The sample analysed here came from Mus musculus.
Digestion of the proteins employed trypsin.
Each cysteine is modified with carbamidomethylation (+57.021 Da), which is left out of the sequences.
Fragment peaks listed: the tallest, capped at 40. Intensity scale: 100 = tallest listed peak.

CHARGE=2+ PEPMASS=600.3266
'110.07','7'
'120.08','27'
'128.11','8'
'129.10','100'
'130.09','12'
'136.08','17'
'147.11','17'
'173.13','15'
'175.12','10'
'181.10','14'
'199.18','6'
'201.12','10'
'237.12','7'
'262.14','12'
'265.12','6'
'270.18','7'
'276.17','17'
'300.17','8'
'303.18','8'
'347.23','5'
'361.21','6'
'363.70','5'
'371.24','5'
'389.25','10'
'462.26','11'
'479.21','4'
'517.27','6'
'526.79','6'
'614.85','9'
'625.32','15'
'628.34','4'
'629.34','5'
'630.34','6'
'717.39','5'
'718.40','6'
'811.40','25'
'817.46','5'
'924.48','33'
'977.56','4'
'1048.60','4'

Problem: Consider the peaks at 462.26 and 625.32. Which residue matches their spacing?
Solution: Gap 163.06: tyrosine (Y), residue mass 163.06.

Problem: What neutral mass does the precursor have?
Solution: 1198.639 Da, the result of (m/z minus 1.00728) times 2.

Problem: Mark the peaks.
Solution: 147.11 (y1 +K), 262.14 (y2 +D), 361.21 (y3 +V), 462.26 (y4 +T), 625.32 (y5 +Y), 811.40 (y6 +W), 924.48 (y7 +L), 526.79 (y8²⁺ +K), 276.17 (b2 +FK), 389.25 (b3 +L), 129.10 (y1-H2O), 130.09 (y1-NH3), 371.24 (b3-H2O), 173.13 (TV-CO internal), 201.12 (TV internal), 237.12 (YT-CO internal), 265.12 (YT internal), 300.17 (LW internal), 479.21 (YTVD internal), 120.08 (imm F), 136.08 (imm Y)

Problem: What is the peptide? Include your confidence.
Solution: {"FKLWYTVDK": "confident, 99%"}

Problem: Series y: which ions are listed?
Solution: y1, y2, y3, y4, y5, y6, y7 and y8.

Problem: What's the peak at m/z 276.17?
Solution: The peak at m/z 276.17 is b2: the first 2 residues (FK), charge 1+.

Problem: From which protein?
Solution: NADH-cytochrome b5 reductase 3 (Cyb5r3, Q9DCN2), residues 233 to 241.